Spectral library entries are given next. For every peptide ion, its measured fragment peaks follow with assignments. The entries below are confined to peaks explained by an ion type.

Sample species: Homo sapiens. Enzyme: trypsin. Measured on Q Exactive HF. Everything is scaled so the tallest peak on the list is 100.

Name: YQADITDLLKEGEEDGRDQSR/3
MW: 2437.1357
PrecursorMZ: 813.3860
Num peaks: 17
136.076 100 immonium Y
175.119 24 y(1)
275.101 16 b(2)-NH3
292.134 33 b(2)
359.683 10 y(6)++
390.210 14 y(3)
703.314 11 y(12)++
718.359 10 y(6)
759.861 11 y(13)++
816.405 26 y(14)++
873.921 13 y(15)++
924.435 44 y(16)++
980.987 31 y(17)++
1038.499 30 y(18)++
1065.023 10 y(19)-H2O++
1065.506 14 y(19)-NH3++
1074.019 95 y(19)++
Posterior probability: 99%